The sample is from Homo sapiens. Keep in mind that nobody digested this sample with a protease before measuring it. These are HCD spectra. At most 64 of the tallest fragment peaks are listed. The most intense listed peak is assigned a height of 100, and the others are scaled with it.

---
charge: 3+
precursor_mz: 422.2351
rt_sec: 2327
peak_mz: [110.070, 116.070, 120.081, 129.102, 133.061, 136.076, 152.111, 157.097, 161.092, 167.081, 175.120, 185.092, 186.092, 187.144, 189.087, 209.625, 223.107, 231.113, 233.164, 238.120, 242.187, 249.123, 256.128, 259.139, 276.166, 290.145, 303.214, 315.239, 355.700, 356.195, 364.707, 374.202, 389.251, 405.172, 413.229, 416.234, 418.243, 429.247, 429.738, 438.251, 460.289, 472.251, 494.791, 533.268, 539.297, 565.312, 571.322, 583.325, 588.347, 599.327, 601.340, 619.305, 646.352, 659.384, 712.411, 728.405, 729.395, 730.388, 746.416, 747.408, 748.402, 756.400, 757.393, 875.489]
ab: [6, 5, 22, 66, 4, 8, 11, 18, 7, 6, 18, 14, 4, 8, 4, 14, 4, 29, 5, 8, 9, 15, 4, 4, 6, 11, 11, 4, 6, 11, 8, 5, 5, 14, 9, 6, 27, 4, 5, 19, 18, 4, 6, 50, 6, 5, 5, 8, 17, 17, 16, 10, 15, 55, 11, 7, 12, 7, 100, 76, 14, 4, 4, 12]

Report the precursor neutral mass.
It comes to 1263.683 Da, via (m/z − 1.00728) × 3.

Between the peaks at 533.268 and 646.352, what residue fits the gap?
Gap: 113.084 | Match: leucine or isoleucine (L/I) | Residue mass: 113.084

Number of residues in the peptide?
A total of 10 residues.

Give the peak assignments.
303.214 → y2 +RK
152.111 → y2++
418.243 → y3 +D
209.625 → y3++
533.268 → y4 +D
646.352 → y5 +I
747.408 → y6 +T
374.202 → y6++
875.489 → y7 +K
438.251 → y7++
494.791 → y8++ +I
129.102 → y1-H2O
729.395 → y6-H2O
429.247 → y7-H2O++
429.738 → y7-NH3++
601.340 → b5-H2O
249.123 → a2
416.234 → precursor-H2O+++
120.081 → immonium F

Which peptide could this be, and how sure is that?
EFIKTIDDRK - confident

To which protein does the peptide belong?
GTPase-activating protein and VPS9 domain-containing protein 1 (GAPVD1, Q14C86), residues 1469 to 1478.

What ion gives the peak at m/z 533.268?
The annotation at m/z 533.268 is y4, which stands for the last 4 residues (DDRK), charge 1+.

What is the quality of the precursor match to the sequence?
Computed m/z 422.2347, giving +0.9 ppm error.

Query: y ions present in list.
y2, y3, y4, y5, y6, y7 and y8.